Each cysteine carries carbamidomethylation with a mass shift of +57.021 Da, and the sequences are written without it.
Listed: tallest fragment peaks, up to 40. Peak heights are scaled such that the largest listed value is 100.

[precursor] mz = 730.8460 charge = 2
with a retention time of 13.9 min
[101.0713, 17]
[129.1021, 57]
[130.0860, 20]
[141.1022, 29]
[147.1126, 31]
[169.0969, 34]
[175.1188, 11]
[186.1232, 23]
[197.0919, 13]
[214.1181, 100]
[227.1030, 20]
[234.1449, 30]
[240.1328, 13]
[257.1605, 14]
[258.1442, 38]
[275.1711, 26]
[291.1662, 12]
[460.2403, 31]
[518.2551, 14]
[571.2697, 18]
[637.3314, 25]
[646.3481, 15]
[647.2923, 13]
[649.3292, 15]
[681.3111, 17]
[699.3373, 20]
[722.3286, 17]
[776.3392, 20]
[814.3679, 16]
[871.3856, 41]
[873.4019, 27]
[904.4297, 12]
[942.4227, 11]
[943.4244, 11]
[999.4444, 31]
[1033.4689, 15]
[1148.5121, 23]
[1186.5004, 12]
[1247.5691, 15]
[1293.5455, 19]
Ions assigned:
147.1126	y_1
275.1711	y_2
518.2551	y_4
647.2923	y_5
776.3392	y_6
904.4297	y_7
1033.4689	y_8
1148.5121	y_9
1247.5691	y_10
681.3111	y_11^2
214.1181	b_2
943.4244	b_8
1186.5004	b_10
129.1021	y_1-H2O
130.0860	y_1-NH3
257.1605	y_2-H2O
258.1442	y_2-NH3
197.0919	b_2-NH3
186.1232	a_2
722.3286	precursor-NH3^2
101.0713	imm. Q
Proposed sequence: VNVDEKEEQDQK, 99%
Mods: none; Precursor mass error: -1.1 ppm; Source protein: Neurobeachin-like protein 1 (NBEAL1, Q6ZS30); Measured neutral mass: 1459.677 Da

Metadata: In terms of species, the sample is from Homo sapiens. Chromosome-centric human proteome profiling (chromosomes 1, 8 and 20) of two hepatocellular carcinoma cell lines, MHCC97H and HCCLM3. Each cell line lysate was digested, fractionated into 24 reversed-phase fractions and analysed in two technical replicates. The sample: run type: fraction series; strain: HCCLM3; material: cells; health: hepatocellular carcinoma; method: Q Exactive, data-dependent LC-MS/MS. Peptide fragmentation: HCD.